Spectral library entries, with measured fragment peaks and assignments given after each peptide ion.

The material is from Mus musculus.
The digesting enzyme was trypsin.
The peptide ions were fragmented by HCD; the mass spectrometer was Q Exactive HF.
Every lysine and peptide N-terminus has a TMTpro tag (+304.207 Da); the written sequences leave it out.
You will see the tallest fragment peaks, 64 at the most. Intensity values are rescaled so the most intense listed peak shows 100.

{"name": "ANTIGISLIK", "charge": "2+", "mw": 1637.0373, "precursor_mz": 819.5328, "MZ": [100.39, 116.48, 119.19, 120.08, 160.98, 177.09, 191.35, 192.66, 214.23, 230.17, 255.00, 281.13, 305.22, 322.05, 325.39, 347.39, 348.26, 354.92, 376.25, 442.28, 451.32, 484.31, 485.25, 490.30, 491.22, 512.82, 547.32, 555.92, 563.35, 564.41, 591.35, 640.83, 676.44, 677.49, 686.42, 704.43, 754.10, 761.45, 764.52, 846.54, 874.54, 877.61, 934.63, 943.56, 961.57, 1046.67, 1047.72, 1056.64, 1074.65, 1173.77, 1187.74, 1204.77, 1266.83, 1267.61, 1419.63, 1419.73, 1434.91, 1476.91, 1480.92, 1481.92, 1482.93, 1483.94, 1590.20, 1594.48], "rel": [6, 6, 6, 14, 6, 6, 6, 7, 7, 34, 6, 8, 37, 7, 6, 6, 8, 8, 54, 9, 100, 8, 7, 49, 10, 7, 8, 7, 29, 46, 70, 10, 33, 26, 7, 67, 8, 85, 85, 26, 44, 9, 46, 14, 59, 8, 14, 16, 15, 7, 26, 8, 7, 8, 17, 14, 8, 12, 11, 13, 26, 29, 8, 9], "label": ["", "", "", "", "", "", "", "", "", "", "", "", "cleaved tag", "", "", "", "a(1)+", "", "b(1)+", "", "y(1)+", "", "", "b(2)+", "", "", "", "", "a(3)+", "y(2)+", "b(3)+", "", "a(4)+", "y(3)+", "b(4)-H2O+", "b(4)+", "", "b(5)+", "y(4)+", "a(6)+", "b(6)+", "y(5)+", "y(6)+", "b(7)-H2O+", "b(7)+", "", "y(7)+", "b(8)-H2O+", "b(8)+", "", "b(9)+", "", "", "", "", "", "", "", "", "", "", "", "", ""]}
How sure: secure, 99%

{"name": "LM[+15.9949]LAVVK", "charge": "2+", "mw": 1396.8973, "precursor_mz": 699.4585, "MZ": [173.15, 175.12, 230.17, 232.18, 233.18, 302.83, 305.21, 332.16, 355.78, 367.24, 372.91, 372.95, 376.29, 388.29, 390.30, 418.30, 451.32, 475.32, 486.92, 501.34, 550.39, 565.34, 586.43, 604.39, 614.42, 632.42, 646.44, 649.46, 657.46, 667.46, 678.42, 685.46, 691.95, 715.77, 720.50, 749.46, 756.53, 784.53, 823.02, 833.58, 848.53, 855.60, 859.56, 883.60, 916.62, 947.59, 977.21, 979.46, 1029.70, 1104.75, 1110.52, 1159.76, 1171.78, 1172.77, 1173.77, 1175.78, 1176.78, 1178.79, 1236.77, 1237.77, 1239.77, 1242.79, 1423.11, 1423.19], "rel": [3, 4, 32, 10, 12, 10, 27, 3, 3, 3, 3, 3, 3, 4, 37, 60, 69, 5, 3, 33, 58, 21, 4, 5, 30, 14, 4, 41, 3, 100, 14, 62, 3, 3, 31, 31, 10, 49, 3, 17, 21, 3, 3, 29, 32, 5, 3, 3, 3, 4, 3, 3, 4, 21, 34, 16, 18, 38, 3, 4, 3, 8, 4, 3], "label": ["", "", "", "", "", "", "cleaved tag", "int(M[+15.9949]LA)", "", "", "", "", "", "", "a(1)+", "b(1)+", "y(1)+", "", "", "b(2)-CH4SO+", "y(2)+", "b(2)+", "", "", "b(3)-CH4SO+", "", "", "y(3)+", "", "precursor-CH4SO++", "b(3)+", "b(4)-CH4SO+", "", "", "y(4)+", "b(4)+", "", "b(5)-CH4SO+", "", "y(5)+", "b(5)+", "", "", "b(6)-CH4SO+", "y(6)-CH4SO+", "b(6)+", "", "", "", "", "", "", "", "", "", "", "", "", "", "", "", "", "", ""]}
How sure: secure, 99%

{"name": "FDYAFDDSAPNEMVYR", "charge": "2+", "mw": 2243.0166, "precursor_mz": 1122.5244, "MZ": [118.85, 135.22, 136.08, 141.04, 168.57, 175.12, 178.48, 180.63, 206.09, 212.10, 212.47, 230.17, 240.25, 265.37, 270.89, 302.82, 305.10, 305.22, 308.85, 321.14, 321.16, 338.18, 341.15, 355.01, 355.02, 424.29, 437.25, 440.53, 452.29, 452.49, 462.80, 472.19, 567.31, 568.29, 616.50, 687.97, 702.38, 710.12, 730.38, 801.41, 908.43, 964.23, 969.42, 979.47, 1066.51, 1091.23, 1178.54, 1181.54, 1231.71, 1265.57, 1285.94, 1418.53, 1418.79, 1420.13, 1443.63, 1515.67, 1600.84, 1677.73, 1678.98, 1792.75, 1917.19, 2083.90, 2087.91, 2089.90], "rel": [5, 4, 8, 5, 5, 29, 4, 4, 6, 19, 5, 7, 4, 4, 4, 10, 4, 10, 4, 4, 6, 7, 26, 6, 15, 10, 5, 4, 7, 5, 4, 21, 55, 22, 5, 5, 8, 5, 8, 22, 27, 5, 5, 10, 100, 5, 7, 36, 5, 6, 5, 5, 5, 14, 5, 6, 5, 21, 6, 8, 5, 8, 8, 9], "label": ["", "", "immonium Y", "", "", "y(1)+", "", "", "", "int(PN)", "", "", "", "", "", "", "", "cleaved tag", "", "", "y(2)-NH3+", "y(2)+", "int(PNE)", "", "", "a(1)+", "y(3)+", "", "b(1)+", "", "", "int(PNEM)", "b(2)+", "y(4)+", "", "", "a(3)+", "", "b(3)+", "b(4)+", "y(7)+", "", "", "y(8)+", "y(9)+", "", "b(7)+", "y(10)+", "", "b(8)+", "", "", "", "", "y(12)+", "", "", "y(14)+", "", "y(15)+", "", "", "", ""]}
How sure: secure, 99%

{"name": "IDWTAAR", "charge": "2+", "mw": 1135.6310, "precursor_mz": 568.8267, "MZ": [112.09, 114.07, 115.09, 116.07, 143.08, 157.11, 158.09, 159.09, 173.09, 175.12, 186.12, 229.13, 230.17, 233.18, 233.19, 246.16, 270.12, 274.12, 288.14, 300.17, 302.11, 305.21, 317.19, 341.16, 359.17, 385.15, 390.30, 401.22, 403.16, 418.24, 418.30, 456.19, 474.20, 530.28, 533.33, 560.30, 586.31, 587.30, 604.32, 673.39, 691.41, 702.32, 719.35, 719.41, 776.43, 802.45, 820.46, 832.44, 891.50, 904.47, 907.48, 931.48, 957.49, 958.48, 961.49, 962.49, 964.50, 974.51, 975.51, 979.52, 980.52, 981.52, 1003.50, 1008.51], "rel": [4, 4, 3, 6, 2, 2, 14, 8, 3, 45, 2, 10, 3, 2, 1, 3, 2, 2, 2, 9, 3, 4, 8, 4, 2, 4, 3, 4, 3, 5, 6, 4, 2, 1, 25, 7, 4, 3, 100, 9, 2, 4, 9, 9, 2, 5, 8, 2, 5, 4, 3, 2, 5, 17, 4, 6, 7, 12, 48, 18, 25, 30, 2, 2], "label": ["immonium R-NH3", "", "int(AA-CO)", "", "int(AA)", "y(1)-H2O+", "y(1)-NH3+", "immonium W", "int(TA)", "y(1)+", "", "y(2)-NH3+", "", "", "", "y(2)+", "int(WT-H2O)", "int(DW-CO)", "int(WT)", "y(3)-NH3+", "int(DW)", "cleaved tag", "y(3)+", "int(WTA-H2O)", "int(WTA)", "int(DWT-H2O)", "a(1)+", "y(4)-NH3+", "int(DWT)", "y(4)+", "b(1)+", "", "int(DWTA)", "", "b(2)+", "", "y(5)-H2O+", "y(5)-NH3+", "y(5)+", "", "a(3)+", "y(6)-NH3+", "y(6)+", "b(3)+", "", "b(4)-H2O+", "b(4)+", "", "b(5)+", "", "", "", "", "", "", "", "", "", "", "", "", "", "", ""]}
How sure: secure, 99%